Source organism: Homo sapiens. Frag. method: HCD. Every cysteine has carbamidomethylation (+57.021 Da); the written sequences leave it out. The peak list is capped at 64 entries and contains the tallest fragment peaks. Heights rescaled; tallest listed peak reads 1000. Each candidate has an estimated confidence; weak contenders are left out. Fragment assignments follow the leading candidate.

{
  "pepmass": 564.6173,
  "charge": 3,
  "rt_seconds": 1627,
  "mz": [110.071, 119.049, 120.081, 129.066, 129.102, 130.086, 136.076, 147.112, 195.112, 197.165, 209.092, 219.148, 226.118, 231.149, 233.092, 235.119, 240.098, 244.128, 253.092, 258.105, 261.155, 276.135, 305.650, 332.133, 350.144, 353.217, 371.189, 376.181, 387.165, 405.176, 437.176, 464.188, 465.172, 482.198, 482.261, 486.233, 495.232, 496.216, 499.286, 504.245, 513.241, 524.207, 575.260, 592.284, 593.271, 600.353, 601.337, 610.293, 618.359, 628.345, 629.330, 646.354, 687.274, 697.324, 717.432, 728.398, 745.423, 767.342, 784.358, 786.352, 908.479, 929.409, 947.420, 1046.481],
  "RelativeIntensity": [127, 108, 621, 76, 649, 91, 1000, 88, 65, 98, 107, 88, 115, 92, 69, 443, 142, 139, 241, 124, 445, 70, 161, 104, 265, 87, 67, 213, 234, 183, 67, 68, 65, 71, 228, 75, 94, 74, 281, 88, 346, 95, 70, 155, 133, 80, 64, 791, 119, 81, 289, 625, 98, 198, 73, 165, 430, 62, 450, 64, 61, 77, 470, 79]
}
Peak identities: Y immonium 136.076, y5 610.293, y1-H2O 129.102, b5 646.354, F immonium 120.081, y8 947.420, y7 784.358, y2 261.155, int. PH 235.119, b6 745.423, y4 513.241, b5-NH3 629.330, b4 499.286, int. PHD 350.144, int. HD 253.092, int. EQF-H2O 387.165, b4-NH3 482.261, y3 376.181, y6 697.324, int. EQF 405.176, b6-NH3 728.398, y5^2 305.650, y5-H2O 592.284, int. EQ-H2O 240.098, y2-NH3 244.128, y5-NH3 593.271, H immonium 110.071, int. EQ 258.105, a5 618.359, y4-H2O 495.232, y1-NH3 130.086, int. EQFV 504.245, y1 147.112, b3-H2O 353.217, b5-H2O 628.345, y9 1046.481, y8-H2O 929.409, y4-NH3 496.216, a6 717.432, int. QF 276.135, int. PHDN 464.188, int. IEQ 371.189, int. SPHD 437.176, b7 908.479
Ranking: {"KIEQFVYSSPHDNK": "99%"}
Mods: none
Molecular formula: C76H114N20O24
Calculated mass: 1690.8315 Da
Mass error: -0.8 ppm
Cleavages seen: 10 of 13
Protein match: Serine--tRNA ligase, cytoplasmic (SARS1, P49591)